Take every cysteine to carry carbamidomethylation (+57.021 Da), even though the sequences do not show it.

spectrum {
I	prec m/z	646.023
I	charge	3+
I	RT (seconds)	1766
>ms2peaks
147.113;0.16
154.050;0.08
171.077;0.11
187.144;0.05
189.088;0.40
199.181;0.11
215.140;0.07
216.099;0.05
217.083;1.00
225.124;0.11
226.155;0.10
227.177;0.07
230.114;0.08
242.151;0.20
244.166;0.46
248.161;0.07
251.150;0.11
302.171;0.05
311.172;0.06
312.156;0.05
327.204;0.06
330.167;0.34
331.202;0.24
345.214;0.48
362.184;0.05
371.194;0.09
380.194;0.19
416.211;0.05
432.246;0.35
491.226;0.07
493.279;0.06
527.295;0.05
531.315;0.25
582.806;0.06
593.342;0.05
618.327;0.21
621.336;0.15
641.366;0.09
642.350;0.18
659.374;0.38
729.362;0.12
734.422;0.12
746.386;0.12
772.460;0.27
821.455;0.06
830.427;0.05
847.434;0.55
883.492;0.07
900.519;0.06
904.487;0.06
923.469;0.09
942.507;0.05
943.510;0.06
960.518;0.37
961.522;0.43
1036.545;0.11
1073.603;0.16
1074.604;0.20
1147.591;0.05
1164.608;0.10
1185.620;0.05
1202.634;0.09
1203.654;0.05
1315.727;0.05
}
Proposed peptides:
#1 LQELHLSTNQLQSLSPK	confident
Monoisotopic mass: 1935.0425 Da; Bond coverage: 12 of 16; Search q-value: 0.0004; Residues the ladder does not order: L1-Q2, L4-H5, T8-N9, S13-L14
Explained peaks: 147.11 [y1], 225.12 [b2-NH3], 226.16 [y2-H2O], 242.15 [b2], 244.17 [y2], 302.17 [b5-H2O^2+], 311.17 [b5^2+], 331.20 [y3], 362.18 [internal-ELH-H2O], 371.19 [b3], 380.19 [internal-ELH], 493.28 [internal-ELHL], 531.32 [y5], 582.81 [b10^2+], 593.34 [a5], 621.34 [b5], 641.37 [y6-H2O], 642.35 [y6-NH3], 659.37 [y6], 734.42 [b6], 772.46 [y7], 821.46 [b7], 883.49 [y8-NH3], 900.52 [y8], 904.49 [b8-H2O], 1036.55 [b9], 1164.61 [b10], 1185.62 [y11-NH3], 1202.63 [y11], 1315.73 [y12]

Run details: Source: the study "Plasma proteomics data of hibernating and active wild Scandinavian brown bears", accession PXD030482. Sampled organism(s): Ursus arctos arctos. The sample: material: blood plasma (EDTA); extract: 50K MWCO filter permeate. For digestion, trypsin was used. Instrument: Q Exactive HF, HCD.